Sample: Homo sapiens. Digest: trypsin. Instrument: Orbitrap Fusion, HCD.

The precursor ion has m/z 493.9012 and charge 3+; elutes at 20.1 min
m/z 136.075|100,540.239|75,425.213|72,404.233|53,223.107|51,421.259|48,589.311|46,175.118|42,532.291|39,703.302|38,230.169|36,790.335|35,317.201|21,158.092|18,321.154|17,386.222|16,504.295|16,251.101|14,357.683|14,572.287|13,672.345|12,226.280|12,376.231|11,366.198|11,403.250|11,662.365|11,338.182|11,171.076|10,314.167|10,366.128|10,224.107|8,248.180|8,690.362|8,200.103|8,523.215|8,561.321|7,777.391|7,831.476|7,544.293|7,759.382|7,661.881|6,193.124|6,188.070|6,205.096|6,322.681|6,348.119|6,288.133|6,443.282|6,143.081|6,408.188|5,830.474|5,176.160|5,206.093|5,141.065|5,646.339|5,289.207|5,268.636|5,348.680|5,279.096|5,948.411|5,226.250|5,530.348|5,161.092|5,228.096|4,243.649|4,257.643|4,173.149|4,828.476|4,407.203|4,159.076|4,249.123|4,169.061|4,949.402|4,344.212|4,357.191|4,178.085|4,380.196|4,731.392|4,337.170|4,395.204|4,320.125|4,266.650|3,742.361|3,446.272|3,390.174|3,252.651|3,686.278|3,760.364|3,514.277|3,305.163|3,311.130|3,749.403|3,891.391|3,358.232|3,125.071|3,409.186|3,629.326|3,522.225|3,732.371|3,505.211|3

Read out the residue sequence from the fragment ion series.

Converting the precursor at m/z 493.9012 (3+) to neutral mass gives 1478.682 Da.

Reading from the C-terminal end, the y series starts at water plus a proton (19.018):
y1 175.118: +156.100 = R
y2 338.182: +163.064 = Y
y3 425.213: +87.031 = S
y4 540.239: +115.026 = D
y5 703.302: +163.063 = Y
y6 790.335: +87.033 = S
y8 948.411: +158.076 = a gap (could be A + S, or G + T, in either order)
Interval from the last y ion to the full peptide (MH+): 531.28 = a gap of unknown composition

The b ions, taken from the N-terminus, build up from a proton (1.007):
b1 317.201: +316.194 = S with the terminal +229.16
b2 404.233: +87.032 = S
b3 532.291: +128.058 = Q
b4 589.311: +57.020 = G
b5 690.362: +101.051 = T
b6 777.391: +87.029 = S

Assigned peptide (+229.16)-SSQGTSYDSYR, theoretical mass 1478.684 Da.

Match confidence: very strong
Peaks accounted for: imm(Y) 136.075; y4 540.239; y3 425.213; b2 404.233; int(SY-CO) 223.107; b4 589.311; y1 175.118; b3 532.291; y5 703.302; cleaved tag 230.169; y6 790.335; b1 317.201; y1-NH3 158.092; y2-NH3 321.154; b2-H2O 386.222; a3 504.295; int(SY) 251.101; b4-NH3 572.287; b5-H2O 672.345; a5 662.365; y2 338.182; int(SYD) 366.128; b5 690.362; y4-NH3 523.215; a4 561.321; b6 777.391; b6-H2O 759.382; int(SYD-H2O) 348.119; y3-NH3 408.188; int(GT-H2O) 141.065; a1 289.207; int(YD) 279.096; y8 948.411; y3-H2O 407.203; int(GT) 159.076; y5-NH3 686.278; b6-NH3 760.364; b3-H2O 514.277; y4-H2O 522.225